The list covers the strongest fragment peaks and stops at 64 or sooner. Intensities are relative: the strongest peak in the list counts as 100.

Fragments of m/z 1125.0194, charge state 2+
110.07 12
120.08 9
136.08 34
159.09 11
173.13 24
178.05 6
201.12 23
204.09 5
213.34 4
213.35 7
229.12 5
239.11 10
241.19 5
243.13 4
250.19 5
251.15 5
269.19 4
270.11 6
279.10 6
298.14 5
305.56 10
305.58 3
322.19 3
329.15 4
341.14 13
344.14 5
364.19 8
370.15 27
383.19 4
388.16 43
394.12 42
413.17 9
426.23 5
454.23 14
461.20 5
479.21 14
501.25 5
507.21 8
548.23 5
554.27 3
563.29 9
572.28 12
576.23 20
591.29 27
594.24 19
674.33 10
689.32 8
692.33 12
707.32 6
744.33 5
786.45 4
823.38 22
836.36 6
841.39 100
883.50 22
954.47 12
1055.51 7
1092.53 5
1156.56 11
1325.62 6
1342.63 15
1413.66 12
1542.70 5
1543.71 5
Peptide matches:
1. SLYDDIEAGETTLPGDAIHTM (confident)
Formula: C96H149N23O37S | Calculated monoisotopic mass: 2248.0205 Da | Error: +1.6 ppm | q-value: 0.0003 | Source protein: Collagen alpha-1(XII) chain (Col12a1, Q60847) | Species: Mus musculus | Neutral mass: 2248.024 Da | Termini: one end was not made by the enzyme | Order taken from the database: S1-L2, G9-E10, G15-D16, H19-M21
Ions assigned: 110.07 imm. H, 136.08 imm. Y, 173.13 a2, 201.12 b2, 229.12 int DI, 239.11 int HT, 243.13 int IE, 251.15 int IH, 270.11 int PGD, 279.10 int YD, 322.19 int AIH, 341.14 int PGDA, 344.14 int DDI, 364.19 b3, 370.15 y3-H2O, 383.19 int LPGD, 388.16 y3, 394.12 int YDD, 454.23 int PGDAI, 461.20 b4-H2O, 479.21 b4, 501.25 y4, 507.21 int LYDD, 554.27 y5-H2O, 572.28 y5, 576.23 b5-H2O, 591.29 int PGDAIH, 594.24 b5, 689.32 b6-H2O, 707.32 b6, 744.33 y7, 823.38 y8-H2O, 836.36 b7, 841.39 y8, 954.47 y9, 1055.51 y10, 1156.56 y11, 1342.63 y13, 1413.66 y14, 1542.70 y15, 1543.71 y15 isotope

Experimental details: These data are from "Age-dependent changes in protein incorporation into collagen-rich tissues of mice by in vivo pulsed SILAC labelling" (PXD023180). Sample: Mus musculus. Sample conditions: treatment: pulsed SILAC heavy lysine diet. The proteins were cleaved with trypsin. The spectra were recorded with HCD fragmentation.